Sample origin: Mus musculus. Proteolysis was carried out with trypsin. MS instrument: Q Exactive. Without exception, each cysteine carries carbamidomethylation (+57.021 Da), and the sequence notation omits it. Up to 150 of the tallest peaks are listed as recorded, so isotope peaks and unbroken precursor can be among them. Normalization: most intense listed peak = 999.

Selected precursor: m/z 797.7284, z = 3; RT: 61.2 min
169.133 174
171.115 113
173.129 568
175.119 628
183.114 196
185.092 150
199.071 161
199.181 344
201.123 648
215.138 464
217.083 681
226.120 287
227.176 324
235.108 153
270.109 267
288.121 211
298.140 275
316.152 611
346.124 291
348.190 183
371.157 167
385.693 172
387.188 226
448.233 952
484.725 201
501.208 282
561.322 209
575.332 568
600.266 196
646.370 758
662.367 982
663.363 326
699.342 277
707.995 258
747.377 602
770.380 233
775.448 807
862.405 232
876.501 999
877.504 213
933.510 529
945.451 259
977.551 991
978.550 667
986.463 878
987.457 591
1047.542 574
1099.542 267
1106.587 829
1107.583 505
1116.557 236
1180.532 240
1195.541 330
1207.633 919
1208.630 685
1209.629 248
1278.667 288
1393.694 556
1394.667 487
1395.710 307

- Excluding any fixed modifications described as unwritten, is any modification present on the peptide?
  Yes, report oxidation on M14.

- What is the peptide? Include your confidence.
  RNDDVVASELLAVM(+15.99)DGDWTLR 99%

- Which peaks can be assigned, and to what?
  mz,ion
175.119,y1
575.332,y4
747.377,y6
862.405,y7
501.208,b4
600.266,b5
699.342,b6
770.380,b7
385.693,b7 2+
986.463,b9
1099.542,b10
484.725,b9-H2O 2+